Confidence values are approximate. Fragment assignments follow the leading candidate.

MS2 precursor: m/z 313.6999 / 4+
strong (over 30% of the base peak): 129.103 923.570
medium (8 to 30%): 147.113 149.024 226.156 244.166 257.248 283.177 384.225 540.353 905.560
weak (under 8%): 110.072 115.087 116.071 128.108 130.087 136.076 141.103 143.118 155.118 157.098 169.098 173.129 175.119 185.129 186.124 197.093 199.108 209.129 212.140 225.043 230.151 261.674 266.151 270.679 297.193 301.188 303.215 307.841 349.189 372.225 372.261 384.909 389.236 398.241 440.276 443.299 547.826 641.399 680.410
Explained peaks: y(1) = 147.113 | y(2) = 244.166 | y(3) = 372.261 | y(4) = 443.299 | y(5) = 540.353 | y(5)(2+) = 270.679 | y(6) = 641.399 | y(8) = 923.570 | y(10)(3+) = 384.909 | y(1)-18 = 129.103 | y(1)-17 = 130.087 | y(2)-18 = 226.156 | y(8)-18 = 905.560 | b(5)-18(2+) = 297.193 | a(2) = 173.129 | PK(cam)T internal = 384.225 | TPAK internal = 398.241 | PK(cam)TPAK internal = 680.410
Suggested sequence: VTKPK(cam)TPAKPK - likely
Precursor neutral mass: 1250.770 Da

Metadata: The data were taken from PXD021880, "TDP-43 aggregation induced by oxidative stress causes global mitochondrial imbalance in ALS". The sample derives from Mus musculus. The proteins were cleaved with trypsin. The peptides were measured on Q Exactive HF. These are deconvoluted peaks, so an ion of higher charge, the precursor included, can appear at its 1+ m/z.